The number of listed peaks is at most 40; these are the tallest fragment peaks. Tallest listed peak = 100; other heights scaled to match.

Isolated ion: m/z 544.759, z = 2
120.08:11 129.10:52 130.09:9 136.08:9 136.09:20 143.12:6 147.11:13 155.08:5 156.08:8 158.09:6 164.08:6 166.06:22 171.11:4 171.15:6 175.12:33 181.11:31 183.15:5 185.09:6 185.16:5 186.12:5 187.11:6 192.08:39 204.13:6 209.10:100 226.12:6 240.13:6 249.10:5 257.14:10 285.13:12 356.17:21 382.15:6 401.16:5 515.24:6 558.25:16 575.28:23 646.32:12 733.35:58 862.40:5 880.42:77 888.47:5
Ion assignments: 120.08 (immonium F) | 158.09 (y1-NH3+) | 175.12 (y1+) | 181.11 (a2+) | 185.09 (PS internal) | 209.10 (b2+) | 257.14 (HF-CO internal) | 285.13 (HF internal) | 356.17 (b3+) | 401.16 (PSSE internal) | 558.25 (y5-NH3+) | 575.28 (y5+) | 646.32 (y6+) | 733.35 (y7+) | 862.40 (y8-H2O+) | 880.42 (y8+)
Peptide candidates:
1. AHFSAPSSER (confidence 99%)
Modified residues: none
Molecular formula: C46H69N15O16
Intensity explained: 62%
Order not fixed by the main ion series: A1-H2, P6-E9

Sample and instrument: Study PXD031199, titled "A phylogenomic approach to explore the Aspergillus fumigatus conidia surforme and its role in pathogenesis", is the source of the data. Enzyme used for proteolysis: trypsin. Acquisition was done on Q Exactive HF.